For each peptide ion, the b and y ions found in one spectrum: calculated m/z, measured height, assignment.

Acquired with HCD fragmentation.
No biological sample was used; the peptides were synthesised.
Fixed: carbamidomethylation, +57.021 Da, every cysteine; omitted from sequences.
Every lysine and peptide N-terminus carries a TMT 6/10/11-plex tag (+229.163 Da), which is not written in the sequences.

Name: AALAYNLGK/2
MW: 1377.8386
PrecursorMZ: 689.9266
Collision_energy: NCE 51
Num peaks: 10
301.207 90 b1
372.244 100 b2
376.276 8 y1
433.297 13 y2
485.328 52 b3
546.381 5 y3
556.366 32 b4
660.424 2 y4
719.429 4 b5
833.472 2 b6

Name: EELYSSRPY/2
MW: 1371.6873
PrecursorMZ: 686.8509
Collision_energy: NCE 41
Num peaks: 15
279.134 83 y2
359.213 39 b1
435.235 5 y3
488.255 100 b2
522.267 8 y4
547.788 10 b7++
596.314 4 b8++
601.339 98 b3
609.299 14 y5
764.403 51 b4
772.362 12 y6
851.435 30 b5
885.446 22 y7
938.467 17 b6
1014.489 17 y8

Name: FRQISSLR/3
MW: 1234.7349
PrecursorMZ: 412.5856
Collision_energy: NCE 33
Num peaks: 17
175.119 61 y1
231.637 3 y4++
267.173 42 b2++
288.203 7 y2
331.203 14 b3++
375.235 26 y3
377.239 13 b1
387.745 4 b4++
430.259 4 y7++
431.261 17 b5++
462.267 100 y4
474.777 66 b6++
531.319 25 b7++
533.340 16 b2
575.351 22 y5
703.410 13 y6
948.546 4 b6

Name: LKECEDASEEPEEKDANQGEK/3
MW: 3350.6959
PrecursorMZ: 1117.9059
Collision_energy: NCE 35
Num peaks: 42
343.254 16 b1
376.276 54 y1
495.296 5 b4++
505.318 11 y2
562.340 30 y3
617.331 25 b6++
652.850 6 b7++
674.385 27 y8++
690.398 16 y4
696.366 5 b8++
700.512 29 b2
738.907 21 y9++
760.887 18 b9++
804.441 16 y5
825.408 27 b10++
829.555 16 b3
851.954 100 y11++
875.478 78 y6
916.476 19 y12++
938.456 6 b12++
980.997 9 y13++
990.505 27 y7
1024.513 6 y14++
1060.031 39 y15++
1181.606 11 b14++
1233.655 77 b6
1239.120 58 b15++
1262.082 7 y18++
1274.638 6 b16++
1304.692 11 b7
1326.603 9 y19++
1331.660 12 b17++
1347.763 6 y8
1391.724 10 b8
1395.689 10 b18++
1476.806 6 y9
1488.721 18 b20++
1505.232 9 y20++
1520.767 31 b9
1649.809 41 b10
1702.901 20 y11
1875.905 6 b12

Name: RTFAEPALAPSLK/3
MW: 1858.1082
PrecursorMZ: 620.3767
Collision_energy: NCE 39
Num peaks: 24
317.697 2 b3++
337.226 31 y4++
353.216 7 b4++
372.744 2 y5++
376.276 38 y1
386.271 3 b1
417.737 31 b5++
466.264 49 b6++
489.360 30 y2
501.782 95 b7++
558.324 53 b8++
576.392 51 y3
593.843 25 b9++
673.445 100 y4
705.424 3 b4
744.482 21 y5
834.467 15 b5
857.566 4 y6
928.603 2 y7
931.520 2 b6
1002.557 20 b7
1025.656 2 y8
1115.641 5 b8
1186.678 5 b9